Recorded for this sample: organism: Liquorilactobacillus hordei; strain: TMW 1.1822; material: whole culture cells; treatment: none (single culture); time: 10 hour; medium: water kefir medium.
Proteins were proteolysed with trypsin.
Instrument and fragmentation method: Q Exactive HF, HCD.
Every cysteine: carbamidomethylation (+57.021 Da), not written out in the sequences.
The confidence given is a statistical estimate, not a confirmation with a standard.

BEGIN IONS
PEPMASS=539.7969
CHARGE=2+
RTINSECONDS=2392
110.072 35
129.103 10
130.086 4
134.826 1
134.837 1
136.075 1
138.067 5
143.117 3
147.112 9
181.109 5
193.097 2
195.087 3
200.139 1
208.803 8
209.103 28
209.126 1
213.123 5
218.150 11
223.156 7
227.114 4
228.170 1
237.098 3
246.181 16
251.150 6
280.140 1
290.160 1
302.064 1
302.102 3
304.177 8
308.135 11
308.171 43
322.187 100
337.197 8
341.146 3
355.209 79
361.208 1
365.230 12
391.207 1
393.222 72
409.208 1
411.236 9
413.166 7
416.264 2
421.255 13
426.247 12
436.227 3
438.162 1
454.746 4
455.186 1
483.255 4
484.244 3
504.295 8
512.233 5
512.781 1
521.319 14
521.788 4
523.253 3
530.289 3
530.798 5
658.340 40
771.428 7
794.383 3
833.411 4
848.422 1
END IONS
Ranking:
- LGHIPAEDVK	0.99
Mods: none
Mass error: -2.4 ppm
Explained intensity: 31%
Bond coverage: 7 of 9
Protein match: Adenylosuccinate lyase (BSQ49_03460, A0A3S6QMZ9)
Position in protein: 37-46
Protein's organism: Liquorilactobacillus hordei
Observed mass: 1077.579 Da
Order not fixed by the main ion series: P5-E7
Interpreted peaks: 110.07 is H immonium, 129.10 is y1-H2O, 130.09 is y1-NH3, 143.12 is a2, 147.11 is y1, 228.17 is y2-H2O, 246.18 is y2, 290.16 is b3-H2O, 308.17 is b3, 361.21 is y3, 413.17 is internal-PAED, 421.26 is b4, 454.75 is y8^2, 483.26 is y9^2, 512.23 is internal-PAEDV, 530.80 is parent-H2O^2, 658.34 is y6, 771.43 is y7, 833.41 is b8